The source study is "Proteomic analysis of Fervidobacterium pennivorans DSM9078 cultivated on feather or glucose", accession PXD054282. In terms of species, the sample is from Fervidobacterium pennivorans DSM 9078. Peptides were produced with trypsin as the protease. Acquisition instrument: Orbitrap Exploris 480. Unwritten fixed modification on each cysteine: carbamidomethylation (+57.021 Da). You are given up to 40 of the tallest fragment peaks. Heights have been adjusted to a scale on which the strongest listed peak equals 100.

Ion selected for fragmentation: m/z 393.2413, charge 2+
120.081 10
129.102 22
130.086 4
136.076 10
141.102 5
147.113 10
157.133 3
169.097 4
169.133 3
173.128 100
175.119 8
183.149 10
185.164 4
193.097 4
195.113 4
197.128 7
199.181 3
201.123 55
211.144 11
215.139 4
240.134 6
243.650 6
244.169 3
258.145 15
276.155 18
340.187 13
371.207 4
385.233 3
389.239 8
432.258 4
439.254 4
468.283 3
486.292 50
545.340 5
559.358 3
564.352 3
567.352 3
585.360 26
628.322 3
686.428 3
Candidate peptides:
1. SLVPLEK (0.99)
Modified residues: none | Elemental formula: C36H64N8O11 | Mass error: -1.8 ppm | Intensity explained: 80% | Bonds covered: 5 of 6 | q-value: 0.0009 | Protein match: tRNA pseudouridine synthase B (truB, H9UCV1) | Location: 233-239 | Species: Fervidobacterium pennivorans | Observed mass: 784.468 Da | Order not fixed by the main ion series: S1-L2
Fragment assignments: y1 = 147.113 | y2 = 276.155 | y3 = 389.239 | y4 = 486.292 | y4^2 = 243.650 | y5 = 585.360 | b2 = 201.123 | y1-H2O = 129.102 | y1-NH3 = 130.086 | y2-H2O = 258.145 | y4-H2O = 468.283 | y5-H2O = 567.352 | a2 = 173.128 | int(VP-CO) = 169.133 | int(PL-CO) = 183.149 | int(VP) = 197.128 | int(PL) = 211.144 | int(PLE) = 340.187 | int(VPLE) = 439.254